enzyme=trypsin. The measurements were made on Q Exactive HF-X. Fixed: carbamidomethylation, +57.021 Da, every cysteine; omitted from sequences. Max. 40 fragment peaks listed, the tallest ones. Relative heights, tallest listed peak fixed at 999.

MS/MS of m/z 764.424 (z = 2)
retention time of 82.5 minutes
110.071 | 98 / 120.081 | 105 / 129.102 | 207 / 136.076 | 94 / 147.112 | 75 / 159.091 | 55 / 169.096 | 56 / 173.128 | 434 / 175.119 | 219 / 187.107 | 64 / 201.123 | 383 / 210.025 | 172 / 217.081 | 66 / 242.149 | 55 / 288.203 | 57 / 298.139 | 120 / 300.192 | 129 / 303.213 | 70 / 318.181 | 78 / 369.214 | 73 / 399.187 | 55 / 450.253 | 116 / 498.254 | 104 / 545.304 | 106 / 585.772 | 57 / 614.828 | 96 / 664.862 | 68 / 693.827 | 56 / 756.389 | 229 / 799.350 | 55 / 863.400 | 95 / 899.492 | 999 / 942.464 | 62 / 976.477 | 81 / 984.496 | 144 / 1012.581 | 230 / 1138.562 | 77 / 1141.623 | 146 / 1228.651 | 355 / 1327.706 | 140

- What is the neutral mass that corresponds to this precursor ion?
  The value is 1526.833 Da, the product of (m/z − 1.00728) and 2.

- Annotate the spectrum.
  y1 +R = 175.12, y7 = 899.49, y7^2+ = 450.25, y8 +L = 1012.58, y9 +E = 1141.62, y10 +S = 1228.65, y10^2+ = 614.83, y11 +V = 1327.71, b2 +SI = 201.12, b3 +V = 300.19, b4-H2O = 369.21, b5-H2O = 498.25, a2 = 173.13, internal VS-H2O = 169.10, internal VS = 187.11, internal SE = 217.08, internal QL = 242.15

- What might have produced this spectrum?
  {"SIVSELPEQLKER": "99%"}

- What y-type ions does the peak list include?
  y1, y7, y8, y9, y10 and y11.